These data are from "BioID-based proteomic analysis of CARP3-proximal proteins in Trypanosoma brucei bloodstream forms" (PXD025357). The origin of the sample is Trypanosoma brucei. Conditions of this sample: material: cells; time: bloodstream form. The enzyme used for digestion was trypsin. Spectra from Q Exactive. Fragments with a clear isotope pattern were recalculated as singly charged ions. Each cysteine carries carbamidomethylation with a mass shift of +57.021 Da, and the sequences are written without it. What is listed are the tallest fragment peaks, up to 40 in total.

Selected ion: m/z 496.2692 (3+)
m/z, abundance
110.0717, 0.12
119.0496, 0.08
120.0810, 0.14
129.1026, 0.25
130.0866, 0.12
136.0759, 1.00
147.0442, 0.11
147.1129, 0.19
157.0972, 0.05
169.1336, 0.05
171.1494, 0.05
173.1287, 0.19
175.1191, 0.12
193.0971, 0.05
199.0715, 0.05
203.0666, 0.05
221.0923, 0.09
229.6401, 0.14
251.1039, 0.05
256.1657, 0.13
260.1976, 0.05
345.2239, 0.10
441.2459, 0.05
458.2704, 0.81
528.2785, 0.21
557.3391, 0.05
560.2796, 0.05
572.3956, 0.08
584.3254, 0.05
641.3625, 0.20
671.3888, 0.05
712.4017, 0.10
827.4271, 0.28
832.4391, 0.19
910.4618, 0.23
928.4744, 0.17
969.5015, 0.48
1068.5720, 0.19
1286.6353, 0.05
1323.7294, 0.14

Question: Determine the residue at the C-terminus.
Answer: K, lysine.

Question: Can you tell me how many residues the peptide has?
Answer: 14 residues long.

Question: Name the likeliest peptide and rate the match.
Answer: YGVVVHDEVTGAIK, 0.99

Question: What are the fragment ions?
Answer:
- immonium H, 110.07
- y1-H2O, 129.10
- y1-NH3, 130.09
- immonium Y, 136.08
- y1, 147.11
- internal GV, 157.10
- a2, 193.10
- b2, 221.09
- internal GVV, 256.17
- y2, 260.20
- y11²⁺, 584.33
- y8, 832.44
- y9, 969.50
- y10, 1068.57
- y13, 1323.73

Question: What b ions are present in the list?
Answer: b2.

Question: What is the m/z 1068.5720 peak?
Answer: The ion y10 accounts for m/z 1068.5720: the last 10 residues (VHDEVTGAIK), charge 1+.